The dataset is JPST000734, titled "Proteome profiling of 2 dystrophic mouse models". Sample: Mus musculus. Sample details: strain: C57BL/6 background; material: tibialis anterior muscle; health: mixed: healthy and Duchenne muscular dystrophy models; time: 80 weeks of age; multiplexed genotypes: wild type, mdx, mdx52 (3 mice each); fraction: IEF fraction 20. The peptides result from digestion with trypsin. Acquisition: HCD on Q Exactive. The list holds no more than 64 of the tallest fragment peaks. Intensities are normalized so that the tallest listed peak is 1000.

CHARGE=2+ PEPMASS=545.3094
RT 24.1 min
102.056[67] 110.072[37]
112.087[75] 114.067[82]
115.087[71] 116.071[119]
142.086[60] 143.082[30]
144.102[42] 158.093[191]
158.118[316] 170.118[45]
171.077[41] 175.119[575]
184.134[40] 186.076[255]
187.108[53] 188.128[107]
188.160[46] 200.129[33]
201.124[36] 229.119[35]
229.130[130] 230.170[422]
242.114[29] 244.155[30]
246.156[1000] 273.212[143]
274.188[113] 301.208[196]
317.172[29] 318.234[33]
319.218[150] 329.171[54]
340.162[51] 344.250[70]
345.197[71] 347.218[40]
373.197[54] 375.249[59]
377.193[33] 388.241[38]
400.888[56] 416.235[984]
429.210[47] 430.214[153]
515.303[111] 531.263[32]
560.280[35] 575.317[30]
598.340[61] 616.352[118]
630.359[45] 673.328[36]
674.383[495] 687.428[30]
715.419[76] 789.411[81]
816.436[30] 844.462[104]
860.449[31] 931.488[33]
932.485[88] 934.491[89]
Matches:
#1 [+229.1629]-AN[+0.9840]VTVEAR - 0.99
Mods: a TMT 6/10/11-plex tag on the N-terminus and deamidation on N2
Theoretical neutral mass: 1088.6029 Da
Explained intensity: 64%
Cleavages seen: 7 of 7
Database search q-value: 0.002
From protein: Titin (Ttn, A2ASS6)
Location: 13531-13538
Organism: Mus musculus
Precursor neutral mass: 1088.604 Da
Order taken from the database: none
Fragment assignments:
- E immonium, 102.056
- R-NH3 immonium, 112.087
- y1-NH3, 158.093
- y1, 175.119
- internal-VT, 201.124
- internal-VE, 229.119
- y2-NH3, 229.130
- tag ion, 230.170
- y2, 246.156
- a1, 273.212
- b1, 301.208
- a2, 388.241
- b2, 416.235
- b3, 515.303
- y5, 575.317
- b4-H2O, 598.340
- b4, 616.352
- y6, 674.383
- a5, 687.428
- b5, 715.419
- y7, 789.411
- b6, 844.462